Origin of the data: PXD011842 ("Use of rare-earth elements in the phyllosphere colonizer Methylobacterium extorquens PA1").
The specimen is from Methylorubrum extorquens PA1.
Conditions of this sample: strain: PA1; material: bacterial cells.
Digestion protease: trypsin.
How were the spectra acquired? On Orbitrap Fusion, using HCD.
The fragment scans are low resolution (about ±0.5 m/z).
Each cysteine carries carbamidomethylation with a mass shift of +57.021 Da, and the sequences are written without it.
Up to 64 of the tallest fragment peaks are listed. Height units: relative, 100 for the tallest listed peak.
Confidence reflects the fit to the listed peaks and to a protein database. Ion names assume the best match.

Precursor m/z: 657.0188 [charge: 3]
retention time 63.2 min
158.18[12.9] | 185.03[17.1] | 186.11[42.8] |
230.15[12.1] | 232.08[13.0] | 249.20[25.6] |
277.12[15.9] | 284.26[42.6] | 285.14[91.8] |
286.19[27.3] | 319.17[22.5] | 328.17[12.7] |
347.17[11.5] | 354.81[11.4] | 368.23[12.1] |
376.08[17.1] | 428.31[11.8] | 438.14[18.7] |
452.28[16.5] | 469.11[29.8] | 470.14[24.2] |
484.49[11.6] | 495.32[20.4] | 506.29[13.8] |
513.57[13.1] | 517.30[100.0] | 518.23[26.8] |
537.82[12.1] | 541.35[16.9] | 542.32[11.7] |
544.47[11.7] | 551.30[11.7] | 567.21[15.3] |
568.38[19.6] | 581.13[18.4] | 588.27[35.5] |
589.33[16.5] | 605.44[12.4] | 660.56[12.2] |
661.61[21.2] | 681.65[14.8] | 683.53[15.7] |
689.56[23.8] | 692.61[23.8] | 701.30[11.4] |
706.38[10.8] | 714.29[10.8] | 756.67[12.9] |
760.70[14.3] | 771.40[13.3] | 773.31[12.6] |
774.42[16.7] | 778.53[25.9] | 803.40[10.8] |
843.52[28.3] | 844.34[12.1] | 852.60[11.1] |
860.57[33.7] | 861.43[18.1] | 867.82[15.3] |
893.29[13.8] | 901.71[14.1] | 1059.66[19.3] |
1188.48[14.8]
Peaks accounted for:
| m/z | ion |
|---|---|
| 232.08 | y(2) |
| 319.17 | y(3) |
| 517.30 | y(5) |
| 588.27 | y(6) |
| 803.40 | y(8) |
| 1059.66 | y(11) |
| 701.30 | y(14) 2+ |
| 186.11 | b(2) |
| 285.14 | b(3) |
| 568.38 | b(6) |
| 452.28 | b(5)-NH3 |
| 551.30 | b(6)-NH3 |
| 158.18 | a(2) or y(1)-NH3 |
| 860.57 | y(9) or b(18)-H2O 2+ |
| 518.23 | y(5) iso1 |
| 589.33 | y(6) iso1 |
Rank 1: NAVIAVLTQAQGNTAPTSGR
P(correct): 99%
Not ruled out: nothing close
Modifications: none | Elemental formula: C82H141N27O29 | Calculated monoisotopic mass: 1968.0389 Da | Precursor error: -2.2 ppm | Matched intensity: 38% | Cleavages seen: 9 of 19 | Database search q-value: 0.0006 | Protein: Methyl-accepting chemotaxis protein (KEC54_15885, A0A2N9AQD0) | Position in protein: 89-108 | Species: Methylorubrum extorquens | Observed mass: 1968.035 Da